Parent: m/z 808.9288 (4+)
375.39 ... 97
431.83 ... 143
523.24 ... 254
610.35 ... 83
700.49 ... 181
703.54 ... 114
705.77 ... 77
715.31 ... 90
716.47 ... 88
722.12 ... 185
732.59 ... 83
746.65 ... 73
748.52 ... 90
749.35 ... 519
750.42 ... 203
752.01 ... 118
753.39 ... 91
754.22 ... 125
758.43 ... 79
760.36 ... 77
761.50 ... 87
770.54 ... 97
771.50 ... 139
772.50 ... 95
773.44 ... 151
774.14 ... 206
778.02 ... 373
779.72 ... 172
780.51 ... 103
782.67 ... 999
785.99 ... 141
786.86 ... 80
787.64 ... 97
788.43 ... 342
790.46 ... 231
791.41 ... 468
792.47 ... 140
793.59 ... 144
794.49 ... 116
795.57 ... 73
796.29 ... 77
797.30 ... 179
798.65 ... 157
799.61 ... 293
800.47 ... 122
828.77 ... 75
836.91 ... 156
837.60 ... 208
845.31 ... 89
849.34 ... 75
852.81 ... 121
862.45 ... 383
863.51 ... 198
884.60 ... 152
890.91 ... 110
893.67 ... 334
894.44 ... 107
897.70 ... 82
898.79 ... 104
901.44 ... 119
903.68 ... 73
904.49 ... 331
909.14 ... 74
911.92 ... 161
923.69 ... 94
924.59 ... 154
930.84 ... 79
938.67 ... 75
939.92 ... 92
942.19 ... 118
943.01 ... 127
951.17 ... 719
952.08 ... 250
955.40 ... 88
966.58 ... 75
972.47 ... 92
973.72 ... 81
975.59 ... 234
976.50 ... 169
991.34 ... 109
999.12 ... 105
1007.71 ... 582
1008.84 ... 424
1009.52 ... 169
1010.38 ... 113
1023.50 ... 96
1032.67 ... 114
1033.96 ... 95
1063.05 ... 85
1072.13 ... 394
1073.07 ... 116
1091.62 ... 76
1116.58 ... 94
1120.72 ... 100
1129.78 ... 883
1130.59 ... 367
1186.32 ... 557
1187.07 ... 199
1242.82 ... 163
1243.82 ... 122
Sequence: HAVTNPEILDELDIDEETKSVLLQNIKR, confident, 99%
Formula: C140H234N38O49 | Calculated monoisotopic mass: 3231.6987 Da | Intensity explained: 40% | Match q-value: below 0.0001 | Precursor neutral mass: 3231.686 Da | Residues whose order the peaks leave open: H1-N5, P6-E7, D15-V21, L23-R28
Explained peaks: 771.50: y6+, 884.60: y7+, 836.91: y14++, 893.67: y15++, 951.17: y16++, 1007.71: y17++, 1072.13: y18++, 1129.78: y19++, 1186.32: y20++, 791.41: y20+++, 1242.82: y21++, 904.49: y23+++, 523.24: b5+, 749.35: b7+, 375.39: b7++, 862.45: b8+, 431.83: b8++, 975.59: b9+, 610.35: b11++, 966.58: y8-NH3+, 750.42: b7+ isotope, 863.51: b8+ isotope, 976.50: b9+ isotope

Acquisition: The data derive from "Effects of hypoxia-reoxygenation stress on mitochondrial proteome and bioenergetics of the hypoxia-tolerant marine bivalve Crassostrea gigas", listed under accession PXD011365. organism=Magallana gigas. Digestion enzyme: trypsin. MS2 resolution: low (0.5 m/z tolerance).